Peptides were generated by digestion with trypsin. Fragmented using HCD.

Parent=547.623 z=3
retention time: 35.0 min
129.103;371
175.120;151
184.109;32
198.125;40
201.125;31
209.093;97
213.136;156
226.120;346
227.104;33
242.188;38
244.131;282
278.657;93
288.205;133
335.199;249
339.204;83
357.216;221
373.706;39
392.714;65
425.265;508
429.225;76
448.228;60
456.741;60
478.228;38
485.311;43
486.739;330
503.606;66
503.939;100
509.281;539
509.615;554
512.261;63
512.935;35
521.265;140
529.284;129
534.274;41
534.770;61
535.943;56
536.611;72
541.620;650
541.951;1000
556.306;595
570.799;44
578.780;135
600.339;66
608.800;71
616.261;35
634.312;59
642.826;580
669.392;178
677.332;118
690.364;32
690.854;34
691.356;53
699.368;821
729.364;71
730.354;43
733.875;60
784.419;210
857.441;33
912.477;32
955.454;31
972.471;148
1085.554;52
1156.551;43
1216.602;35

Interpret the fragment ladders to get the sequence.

Since the precursor at m/z 547.623 has charge 3+, its neutral mass is 1639.847 Da.

Starting from water plus a proton (19.018), the y series reads from the C-terminus:
y1 175.120: +156.102 = R
y2 288.205: +113.085 = L/I
y3 425.265: +137.060 = H
y4 556.306: +131.041 = M
y5 669.392: +113.086 = L/I
y6 784.419: +115.027 = D
y7 912.477: +128.058 = Q
y9 1156.551: +244.074 = perhaps D + E, or M(+15.99) + P (order unknown)
From the last y ion to the intact peptide (MH+): 484.30 = a stretch of undetermined residues

In the b series, reading runs from the N-terminus and begins at a proton (1.007):
b2 244.131: +243.124 = perhaps D + K, or R + S (order unknown)
b3 357.216: +113.085 = L/I
b4 485.311: +128.095 = K
b5 600.339: +115.028 = D
b7 857.441: +257.102 = perhaps A + W, or C(+57.02) + P, or E + Q (order unknown)
b8 972.471: +115.030 = D
b9 1085.554: +113.083 = L/I
b10 1216.602: +131.048 = M
The last b ion falls 406.24 short of MH+ minus water, which corresponds to a stretch of undetermined residues

Across the two ladders, b 600.339 to the complement of y 912.477: 129.05 = E

Reading, N- to C-terminus: [243.124 Da]LKDEQDLMHLR (unresolved stretches are given as masses). L stands for leucine or isoleucine, which have the same mass.

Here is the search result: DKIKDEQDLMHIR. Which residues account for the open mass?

- DK: calculated 243.122, observed 243.124
Calculated mass 1639.835 Da; observed 1639.847 Da.

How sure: 0.99
Matched peaks: p-NH3+++ = 541.95, y11++ = 699.37, p-H2O+++ = 541.62, y4 = 556.31, y10++ = 642.83, y12+++ M+1 = 509.62, y12+++ = 509.28, y3 = 425.27, b2-H2O = 226.12, b8++ = 486.74, b2 = 244.13, y5++ = 335.20, b3 = 357.22, y6 = 784.42, y5 = 669.39, y3++ = 213.14, y1 = 175.12, b8 = 972.47, y8++ = 521.27, y9++ = 578.78, y2 = 288.21, b11++ = 677.33, y4++ = 278.66, b3-H2O = 339.20, b7++ = 429.23, b10++ = 608.80, b5 = 600.34, y6++ = 392.71, y8-H2O++ = 512.26, b9-NH3++ = 534.77, y7-NH3++ = 448.23, y7++ = 456.74, b12++ = 733.88, y10-NH3++ = 634.31, y11-NH3++ M+1 = 691.36, b9 = 1085.55, y9 = 1156.55, b4 = 485.31, b9-H2O++ = 534.27, internal-KI = 242.19, b8-NH3++ = 478.23, b10 = 1216.60, y11-NH3++ = 690.85, b2-NH3 = 227.10, b7 = 857.44, y7 = 912.48, y11-H2O++ = 690.36